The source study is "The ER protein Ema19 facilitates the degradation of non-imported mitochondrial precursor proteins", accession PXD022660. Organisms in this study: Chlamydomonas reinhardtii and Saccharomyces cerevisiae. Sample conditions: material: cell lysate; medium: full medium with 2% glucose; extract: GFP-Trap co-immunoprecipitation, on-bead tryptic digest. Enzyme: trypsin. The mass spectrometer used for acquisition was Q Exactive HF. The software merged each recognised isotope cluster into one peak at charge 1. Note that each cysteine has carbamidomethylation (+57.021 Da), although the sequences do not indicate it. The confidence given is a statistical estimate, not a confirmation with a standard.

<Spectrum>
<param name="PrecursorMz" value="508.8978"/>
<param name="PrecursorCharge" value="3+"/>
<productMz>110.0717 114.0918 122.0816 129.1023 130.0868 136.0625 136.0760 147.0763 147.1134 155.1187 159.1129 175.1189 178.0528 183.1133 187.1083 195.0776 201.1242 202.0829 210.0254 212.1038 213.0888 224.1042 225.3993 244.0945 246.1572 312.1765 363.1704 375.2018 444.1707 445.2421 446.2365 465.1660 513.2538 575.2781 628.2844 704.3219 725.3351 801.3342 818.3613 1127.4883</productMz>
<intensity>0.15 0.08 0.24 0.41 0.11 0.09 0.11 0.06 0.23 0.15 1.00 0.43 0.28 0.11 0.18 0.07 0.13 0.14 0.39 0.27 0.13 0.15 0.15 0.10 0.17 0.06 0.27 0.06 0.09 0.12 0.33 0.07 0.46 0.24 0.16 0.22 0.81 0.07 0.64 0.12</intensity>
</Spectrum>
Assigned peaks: 175.1189 [y1 +R]; 312.1765 [y2 +H]; 513.2538 [y4 +SN]; 628.2844 [y5 +D]; 725.3351 [y6 +P]; 363.1704 [y6^2]; 1127.4883 [y10]; 187.1083 [b2 +SV]; 159.1129 [a2]; 202.0829 [int(NS)]; 212.1038 [int(PN)]; 213.0888 [int(PD)]; 110.0717 [immonium H]
Possible identities:
  SVPNSNSNPDSNHR (confidence 0.99)
Modified residues: none
Cleavages seen: 7 of 13
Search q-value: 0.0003
Source protein: Phosphatidylinositol 4-phosphate 5-kinase MSS4 (MSS4, P38994)
Species: Saccharomyces cerevisiae
Order taken from the database: S1-V2, P3-N4, S5-N8, S11-N12